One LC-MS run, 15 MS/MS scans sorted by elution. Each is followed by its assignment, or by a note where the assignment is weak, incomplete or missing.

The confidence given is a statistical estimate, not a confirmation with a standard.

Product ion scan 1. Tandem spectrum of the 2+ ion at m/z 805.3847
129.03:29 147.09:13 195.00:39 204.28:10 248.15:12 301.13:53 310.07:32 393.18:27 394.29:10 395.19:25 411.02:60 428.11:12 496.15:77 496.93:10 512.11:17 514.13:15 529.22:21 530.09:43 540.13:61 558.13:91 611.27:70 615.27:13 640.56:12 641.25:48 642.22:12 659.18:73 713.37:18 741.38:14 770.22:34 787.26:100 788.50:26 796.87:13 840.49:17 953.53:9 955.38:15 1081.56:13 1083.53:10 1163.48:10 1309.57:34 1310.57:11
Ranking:
- KYTCNGCGIRFGYK (90%)
Formula: C71H108N20O19S2; Organism: Xenopus laevis; Residues whose order the peaks leave open: Y2-T3, N5-C7, G8-R10, F11-G12
Marked peaks:
- y1-H2O, 129.03
- y1, 147.09
- y2, 310.07
- b3, 393.18
- b3 M+1, 394.29
- b4, 496.15
- y4, 514.13
- y10++, 558.13
- y13++, 741.38
- b7, 770.22
- y7, 840.49

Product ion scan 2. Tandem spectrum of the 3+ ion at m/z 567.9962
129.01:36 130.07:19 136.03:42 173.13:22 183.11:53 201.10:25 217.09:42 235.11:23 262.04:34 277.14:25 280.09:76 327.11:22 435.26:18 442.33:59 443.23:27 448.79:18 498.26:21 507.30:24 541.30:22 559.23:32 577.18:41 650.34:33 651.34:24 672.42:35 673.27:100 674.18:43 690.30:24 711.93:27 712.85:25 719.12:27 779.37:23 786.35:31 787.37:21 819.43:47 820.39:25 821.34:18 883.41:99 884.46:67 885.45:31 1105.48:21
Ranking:
- LGIGAFNLMLSLLPSR (40%)
Marked peaks:
- y2, 262.04
- b6-H2O, 541.30
- b6 or b11++, 559.23
- y6 or b13++, 672.42
- b7, 673.27
- b7 M+1, 674.18
- b14-H2O++, 711.93
- b8, 786.35

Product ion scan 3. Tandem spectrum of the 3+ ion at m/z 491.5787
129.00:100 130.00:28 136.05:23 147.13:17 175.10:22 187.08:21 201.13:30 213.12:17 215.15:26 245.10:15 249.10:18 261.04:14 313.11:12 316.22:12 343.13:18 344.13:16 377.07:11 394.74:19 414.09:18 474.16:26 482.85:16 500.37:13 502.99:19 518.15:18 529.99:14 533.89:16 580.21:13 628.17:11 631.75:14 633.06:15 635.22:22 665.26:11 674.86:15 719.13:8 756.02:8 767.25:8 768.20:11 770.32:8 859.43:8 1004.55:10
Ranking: unassigned

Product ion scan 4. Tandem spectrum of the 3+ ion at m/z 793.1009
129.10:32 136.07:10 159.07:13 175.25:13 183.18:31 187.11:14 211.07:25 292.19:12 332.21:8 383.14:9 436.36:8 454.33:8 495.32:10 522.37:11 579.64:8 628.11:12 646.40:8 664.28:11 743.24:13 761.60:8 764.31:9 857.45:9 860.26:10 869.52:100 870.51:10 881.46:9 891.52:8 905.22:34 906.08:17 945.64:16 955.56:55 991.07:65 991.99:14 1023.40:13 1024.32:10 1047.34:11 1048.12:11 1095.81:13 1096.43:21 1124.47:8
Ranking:
- SVPLATAPIAEQRADNVPTATVR (99%)
Formula: C102H173N31O34; Residues whose order the peaks leave open: S1-V2, P3-L4, P8-E11, Q12-R13, A14-D15, V17-V22
Marked peaks:
- a2, 159.07
- y1, 175.25
- b2, 187.11
- y10++, 522.37
- y12++, 664.28
- y7, 743.24
- y14++ or y22+++, 764.31
- y8, 857.45
- y16++, 869.52
- y17++, 905.22
- y18++, 955.56
- y19++, 991.07
- y21++, 1096.43

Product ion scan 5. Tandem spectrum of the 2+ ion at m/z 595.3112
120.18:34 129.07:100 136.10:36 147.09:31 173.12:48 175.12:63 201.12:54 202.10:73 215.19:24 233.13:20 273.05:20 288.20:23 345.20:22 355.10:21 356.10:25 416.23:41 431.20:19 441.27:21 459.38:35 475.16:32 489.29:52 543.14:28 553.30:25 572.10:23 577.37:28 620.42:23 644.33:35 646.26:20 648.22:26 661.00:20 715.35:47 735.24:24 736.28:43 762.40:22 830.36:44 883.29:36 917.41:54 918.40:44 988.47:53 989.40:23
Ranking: unassigned

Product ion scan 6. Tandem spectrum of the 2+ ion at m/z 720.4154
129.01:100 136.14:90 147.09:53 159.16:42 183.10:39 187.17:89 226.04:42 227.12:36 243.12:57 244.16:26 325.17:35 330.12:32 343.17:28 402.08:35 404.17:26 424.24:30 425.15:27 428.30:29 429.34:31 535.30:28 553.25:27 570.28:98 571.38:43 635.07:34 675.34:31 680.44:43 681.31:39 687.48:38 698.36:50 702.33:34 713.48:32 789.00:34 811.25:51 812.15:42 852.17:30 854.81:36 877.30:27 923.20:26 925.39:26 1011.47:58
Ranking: no reliable match

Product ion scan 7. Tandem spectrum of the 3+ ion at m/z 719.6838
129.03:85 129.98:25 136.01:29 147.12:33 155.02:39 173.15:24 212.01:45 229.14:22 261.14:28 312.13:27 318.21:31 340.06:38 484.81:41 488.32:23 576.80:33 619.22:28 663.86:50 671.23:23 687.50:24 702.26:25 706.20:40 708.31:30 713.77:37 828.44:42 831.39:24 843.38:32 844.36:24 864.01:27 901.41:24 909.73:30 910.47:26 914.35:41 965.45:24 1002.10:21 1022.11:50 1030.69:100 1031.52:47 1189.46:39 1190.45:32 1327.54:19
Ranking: no peptide assigned

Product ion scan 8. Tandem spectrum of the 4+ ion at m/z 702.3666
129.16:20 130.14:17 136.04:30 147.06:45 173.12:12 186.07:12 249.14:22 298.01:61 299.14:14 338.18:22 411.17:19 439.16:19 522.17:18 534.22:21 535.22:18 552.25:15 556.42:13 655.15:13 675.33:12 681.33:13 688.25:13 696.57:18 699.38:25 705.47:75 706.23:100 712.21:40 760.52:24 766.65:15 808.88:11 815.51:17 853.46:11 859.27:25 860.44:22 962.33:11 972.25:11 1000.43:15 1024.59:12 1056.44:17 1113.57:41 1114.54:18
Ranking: unknown

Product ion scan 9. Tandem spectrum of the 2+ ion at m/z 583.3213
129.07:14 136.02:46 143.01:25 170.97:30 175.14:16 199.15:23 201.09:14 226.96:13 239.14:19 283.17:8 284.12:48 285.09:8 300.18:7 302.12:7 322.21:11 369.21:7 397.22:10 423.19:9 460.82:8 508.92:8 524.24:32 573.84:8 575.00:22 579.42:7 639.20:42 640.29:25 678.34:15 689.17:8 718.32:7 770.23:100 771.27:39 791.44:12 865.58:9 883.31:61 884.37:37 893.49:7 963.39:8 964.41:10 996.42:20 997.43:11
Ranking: unidentified

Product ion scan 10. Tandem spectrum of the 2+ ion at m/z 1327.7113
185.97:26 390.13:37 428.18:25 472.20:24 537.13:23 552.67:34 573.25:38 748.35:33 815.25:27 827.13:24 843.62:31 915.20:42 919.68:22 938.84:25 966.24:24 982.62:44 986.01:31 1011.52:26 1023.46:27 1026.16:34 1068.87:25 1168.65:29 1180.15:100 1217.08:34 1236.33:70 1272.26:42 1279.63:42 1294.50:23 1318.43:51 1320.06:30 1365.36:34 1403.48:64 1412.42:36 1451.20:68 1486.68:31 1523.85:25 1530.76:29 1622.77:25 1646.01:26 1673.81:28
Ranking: unknown

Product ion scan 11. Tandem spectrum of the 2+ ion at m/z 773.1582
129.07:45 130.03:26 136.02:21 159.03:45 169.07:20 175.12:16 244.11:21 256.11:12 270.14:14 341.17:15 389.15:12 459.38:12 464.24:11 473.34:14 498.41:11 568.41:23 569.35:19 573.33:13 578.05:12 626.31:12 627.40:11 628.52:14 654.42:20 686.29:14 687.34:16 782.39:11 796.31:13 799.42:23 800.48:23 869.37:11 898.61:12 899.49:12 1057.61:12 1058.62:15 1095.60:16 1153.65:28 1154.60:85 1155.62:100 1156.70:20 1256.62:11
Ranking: not identified

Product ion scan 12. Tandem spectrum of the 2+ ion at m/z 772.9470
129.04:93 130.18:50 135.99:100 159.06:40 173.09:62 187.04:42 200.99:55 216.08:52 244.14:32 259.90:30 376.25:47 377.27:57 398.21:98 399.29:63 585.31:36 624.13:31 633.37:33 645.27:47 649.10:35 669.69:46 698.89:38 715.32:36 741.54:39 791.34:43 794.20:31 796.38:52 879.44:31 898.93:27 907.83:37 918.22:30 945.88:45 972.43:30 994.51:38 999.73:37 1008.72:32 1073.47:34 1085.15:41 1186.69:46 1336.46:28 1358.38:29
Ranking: no reliable match

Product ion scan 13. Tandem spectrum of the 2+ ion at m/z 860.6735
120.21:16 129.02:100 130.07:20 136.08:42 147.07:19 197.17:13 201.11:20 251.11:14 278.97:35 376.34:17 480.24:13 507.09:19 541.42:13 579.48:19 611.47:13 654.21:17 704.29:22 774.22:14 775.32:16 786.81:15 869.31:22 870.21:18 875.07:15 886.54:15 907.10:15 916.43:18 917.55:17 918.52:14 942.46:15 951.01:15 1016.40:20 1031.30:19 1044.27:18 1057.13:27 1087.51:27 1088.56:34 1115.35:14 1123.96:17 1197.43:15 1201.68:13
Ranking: no confident match

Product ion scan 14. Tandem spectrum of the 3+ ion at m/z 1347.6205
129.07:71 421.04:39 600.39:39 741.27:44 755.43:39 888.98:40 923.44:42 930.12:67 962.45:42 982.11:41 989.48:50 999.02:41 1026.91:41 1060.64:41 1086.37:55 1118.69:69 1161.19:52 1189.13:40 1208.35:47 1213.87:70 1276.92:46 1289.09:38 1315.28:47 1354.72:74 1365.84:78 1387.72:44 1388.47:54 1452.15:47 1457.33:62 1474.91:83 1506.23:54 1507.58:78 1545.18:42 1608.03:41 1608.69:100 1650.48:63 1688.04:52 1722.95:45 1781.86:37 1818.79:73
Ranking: unidentified

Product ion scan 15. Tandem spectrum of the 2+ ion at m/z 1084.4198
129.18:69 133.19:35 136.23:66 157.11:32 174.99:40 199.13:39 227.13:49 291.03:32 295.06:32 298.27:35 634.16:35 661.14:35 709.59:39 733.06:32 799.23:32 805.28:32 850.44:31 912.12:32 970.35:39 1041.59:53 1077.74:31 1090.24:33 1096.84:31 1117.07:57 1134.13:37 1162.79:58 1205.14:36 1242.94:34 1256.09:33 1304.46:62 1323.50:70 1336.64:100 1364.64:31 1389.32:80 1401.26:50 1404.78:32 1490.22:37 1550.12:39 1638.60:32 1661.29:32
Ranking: no reliable match

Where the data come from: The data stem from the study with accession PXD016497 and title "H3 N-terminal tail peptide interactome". Sample from Xenopus laevis. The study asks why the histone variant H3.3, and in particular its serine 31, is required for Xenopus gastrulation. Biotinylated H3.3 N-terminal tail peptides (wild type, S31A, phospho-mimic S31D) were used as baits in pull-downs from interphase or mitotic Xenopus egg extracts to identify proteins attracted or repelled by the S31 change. Sample details: material: egg extract; extract: biotinylated H3.3 N-terminal tail peptide pull-down, streptavidin beads. Protease: trypsin. Recorded with HCD fragmentation (instrument: Orbitrap Fusion). The fragment scans are low resolution (about ±0.5 m/z).